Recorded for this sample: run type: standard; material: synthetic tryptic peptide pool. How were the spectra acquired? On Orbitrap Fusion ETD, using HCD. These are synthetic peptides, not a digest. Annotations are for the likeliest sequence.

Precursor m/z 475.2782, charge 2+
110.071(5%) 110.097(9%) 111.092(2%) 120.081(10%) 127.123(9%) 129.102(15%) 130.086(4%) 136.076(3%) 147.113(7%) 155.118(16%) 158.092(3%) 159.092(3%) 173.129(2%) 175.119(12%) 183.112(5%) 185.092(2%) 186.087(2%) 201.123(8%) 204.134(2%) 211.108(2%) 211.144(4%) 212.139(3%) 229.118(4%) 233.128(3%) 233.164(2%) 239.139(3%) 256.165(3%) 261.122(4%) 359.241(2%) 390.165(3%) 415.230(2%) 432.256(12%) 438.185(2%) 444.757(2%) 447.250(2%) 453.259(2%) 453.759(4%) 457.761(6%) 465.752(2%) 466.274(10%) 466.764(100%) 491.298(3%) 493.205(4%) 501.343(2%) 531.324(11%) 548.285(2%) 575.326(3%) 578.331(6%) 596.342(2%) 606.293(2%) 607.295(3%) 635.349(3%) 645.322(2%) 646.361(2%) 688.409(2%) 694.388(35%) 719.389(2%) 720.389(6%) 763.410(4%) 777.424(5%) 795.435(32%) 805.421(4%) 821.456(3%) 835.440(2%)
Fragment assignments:
175.119: y1
432.256: y4
531.324: y5
694.388: y6
795.435: y7
155.118: b1
256.165: b2
158.092: y1-NH3
415.230: y4-NH3
777.424: y7-H2O
239.139: b2-NH3
645.322: b6-NH3
127.123: a1
466.274: prec-H2O++
466.764: prec-NH3++
173.129: int SL-CO
183.112: int SL-H2O
201.123: int SL
136.076: imm Y
Candidates:
1. (+26)-KTYVGSLR - 0.90
Precursor mass error: +2.7 ppm
Neutral mass: 948.542 Da
Stretches of unproven order: G5-L7